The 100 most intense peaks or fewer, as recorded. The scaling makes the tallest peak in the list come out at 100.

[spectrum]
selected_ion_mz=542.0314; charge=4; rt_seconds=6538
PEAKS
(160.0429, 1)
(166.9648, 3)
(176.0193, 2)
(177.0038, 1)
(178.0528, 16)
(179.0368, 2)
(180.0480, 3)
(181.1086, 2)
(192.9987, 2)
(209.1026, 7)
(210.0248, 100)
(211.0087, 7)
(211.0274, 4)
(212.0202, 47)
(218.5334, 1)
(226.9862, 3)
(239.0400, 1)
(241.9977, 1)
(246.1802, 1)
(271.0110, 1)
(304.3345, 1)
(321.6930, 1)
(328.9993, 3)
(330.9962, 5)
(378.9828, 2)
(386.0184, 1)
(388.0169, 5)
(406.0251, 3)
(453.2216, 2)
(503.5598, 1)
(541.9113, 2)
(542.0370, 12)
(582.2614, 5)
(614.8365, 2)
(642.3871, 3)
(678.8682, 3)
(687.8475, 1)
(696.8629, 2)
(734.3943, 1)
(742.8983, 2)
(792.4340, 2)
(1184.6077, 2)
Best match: HAPFEVQQLRADMPEVAVK - highly likely, 90%
Modified residues: none | Calculated monoisotopic mass: 2164.1099 Da | Bonds covered: 9 of 18 | Precursor neutral mass: 2164.096 Da | Residues whose order the peaks leave open: H1-A2, P3-F4, L9-D12, P14-A17, V18-K19
Interpreted peaks:
- 181.11: a2
- 209.10: b2
- 246.18: y2
- 321.69: y6^2+
- 453.22: b4
- 542.04: prec^4+
- 582.26: b5
- 614.84: y11^2+
- 642.39: y6
- 678.87: y12^2+
- 687.85: b12-H2O^2+
- 696.86: b12^2+
- 734.39: y13-NH3^2+
- 742.90: y13^2+
- 792.43: y14^2+

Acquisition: The study covers Leishmania tarentolae and Trypanosoma cruzi cruzi. Proteolysis was carried out with trypsin. MS used: Q Exactive.